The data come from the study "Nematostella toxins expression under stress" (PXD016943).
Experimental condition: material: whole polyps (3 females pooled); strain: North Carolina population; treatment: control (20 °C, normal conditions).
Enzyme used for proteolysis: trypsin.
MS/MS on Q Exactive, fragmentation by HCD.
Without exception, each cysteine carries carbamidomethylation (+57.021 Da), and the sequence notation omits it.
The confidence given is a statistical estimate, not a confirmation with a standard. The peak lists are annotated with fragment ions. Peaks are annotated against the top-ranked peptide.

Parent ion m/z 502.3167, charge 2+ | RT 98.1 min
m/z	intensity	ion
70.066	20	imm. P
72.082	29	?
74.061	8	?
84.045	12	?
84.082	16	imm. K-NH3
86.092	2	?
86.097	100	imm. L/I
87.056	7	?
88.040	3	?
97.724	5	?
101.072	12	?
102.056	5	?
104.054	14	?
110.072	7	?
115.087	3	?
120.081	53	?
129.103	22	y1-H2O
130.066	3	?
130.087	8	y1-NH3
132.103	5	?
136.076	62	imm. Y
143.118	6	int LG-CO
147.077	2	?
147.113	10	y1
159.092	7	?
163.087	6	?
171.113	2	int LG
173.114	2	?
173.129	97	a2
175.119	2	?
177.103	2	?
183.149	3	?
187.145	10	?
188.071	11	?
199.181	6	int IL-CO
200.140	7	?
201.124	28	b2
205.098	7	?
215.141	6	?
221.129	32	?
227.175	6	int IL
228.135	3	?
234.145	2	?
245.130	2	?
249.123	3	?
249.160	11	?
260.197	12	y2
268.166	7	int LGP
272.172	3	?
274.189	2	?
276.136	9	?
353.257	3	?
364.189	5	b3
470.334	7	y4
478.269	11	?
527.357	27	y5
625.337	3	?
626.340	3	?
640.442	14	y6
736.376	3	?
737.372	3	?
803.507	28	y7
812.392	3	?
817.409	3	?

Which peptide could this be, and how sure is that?
SLYLGPILK [99%]

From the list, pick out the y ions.
y1, y2, y4, y5, y6 and y7.

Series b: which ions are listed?
b2 and b3.